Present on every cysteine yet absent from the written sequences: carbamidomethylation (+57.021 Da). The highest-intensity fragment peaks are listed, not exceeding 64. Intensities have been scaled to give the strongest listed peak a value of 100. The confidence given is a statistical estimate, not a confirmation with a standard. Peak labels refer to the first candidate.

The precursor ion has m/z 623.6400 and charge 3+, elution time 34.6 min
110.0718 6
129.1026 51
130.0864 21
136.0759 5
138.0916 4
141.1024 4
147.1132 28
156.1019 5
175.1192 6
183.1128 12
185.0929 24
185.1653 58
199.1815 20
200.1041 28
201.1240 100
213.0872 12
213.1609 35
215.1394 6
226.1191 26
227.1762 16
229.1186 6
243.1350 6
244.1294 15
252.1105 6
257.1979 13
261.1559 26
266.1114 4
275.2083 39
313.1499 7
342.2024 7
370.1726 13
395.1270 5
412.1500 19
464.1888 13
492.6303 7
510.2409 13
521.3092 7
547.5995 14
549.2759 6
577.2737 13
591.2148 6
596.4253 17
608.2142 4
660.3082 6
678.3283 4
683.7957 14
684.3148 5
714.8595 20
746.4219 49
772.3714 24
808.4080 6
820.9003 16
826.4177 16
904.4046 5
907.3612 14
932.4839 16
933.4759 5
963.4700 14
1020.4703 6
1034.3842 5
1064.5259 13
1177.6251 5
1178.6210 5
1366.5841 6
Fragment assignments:
201.1240 → a2
129.1026 → y1-H2O
275.2083 → y2
147.1132 → y1
772.3714 → y14²⁺
130.0864 → y1-NH3
714.8595 → y13²⁺
826.4177 → y7
820.9003 → y15²⁺
547.5995 → y15³⁺
963.4700 → y8
464.1888 → internal PDGGH
577.2737 → internal PDGGHL
257.1979 → y2-H2O
1064.5259 → y9
229.1186 → b2
808.4080 → y7-H2O
110.0718 → H immonium
252.1105 → internal GGH
ID: DLPDGGHLTHGFMTDKK, 99%
Matched intensity: 42% | Bonds covered: 8 of 16 | Protein: Serine hydroxymethyltransferase, cytosolic (SHMT1, P34896) | Location: 142-158 | Species: Homo sapiens | Measured neutral mass: 1867.898 Da

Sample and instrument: The biological source of the sample is Homo sapiens. Peptide fragmentation: HCD.